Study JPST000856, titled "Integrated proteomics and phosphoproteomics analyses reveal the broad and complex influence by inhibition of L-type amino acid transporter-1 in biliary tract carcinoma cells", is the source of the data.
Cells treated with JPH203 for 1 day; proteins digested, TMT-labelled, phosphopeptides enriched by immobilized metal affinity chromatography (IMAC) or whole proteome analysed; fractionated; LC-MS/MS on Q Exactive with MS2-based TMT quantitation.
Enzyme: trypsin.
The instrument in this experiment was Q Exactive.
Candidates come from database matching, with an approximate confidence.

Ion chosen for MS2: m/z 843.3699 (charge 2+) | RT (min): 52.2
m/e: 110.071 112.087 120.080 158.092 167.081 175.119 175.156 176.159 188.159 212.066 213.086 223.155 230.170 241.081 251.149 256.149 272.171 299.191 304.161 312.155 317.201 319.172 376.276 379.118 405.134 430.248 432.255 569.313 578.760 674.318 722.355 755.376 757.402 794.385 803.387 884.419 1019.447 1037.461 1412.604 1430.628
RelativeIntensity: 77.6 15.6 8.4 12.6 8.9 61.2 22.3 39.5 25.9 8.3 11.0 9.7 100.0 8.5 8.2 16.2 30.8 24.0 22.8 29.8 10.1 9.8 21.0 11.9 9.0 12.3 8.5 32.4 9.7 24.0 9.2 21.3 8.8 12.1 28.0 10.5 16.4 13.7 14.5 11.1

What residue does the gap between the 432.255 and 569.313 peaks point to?
Measured gap 137.058 versus residue mass 137.059: a match to histidine (H).

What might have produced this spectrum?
{"[TMT6plex]-S[Phospho]FEEEGEHLGSR": "almost certain, 99%"}

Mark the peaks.
175.119 y1 +R | 319.172 y3 +GS | 432.255 y4 +L | 569.313 y5 +H | 755.376 y7 +GE | 884.419 y8 +E | 158.092 y1-NH3 | 1019.447 b7-H3PO4 | 578.760 b8-H3PO4^2 | 794.385 precursor-H3PO4^2 | 110.071 imm. H | 112.087 imm. R-NH3 | 120.080 imm. F | 230.170 tag ion

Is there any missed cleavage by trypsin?
There are none.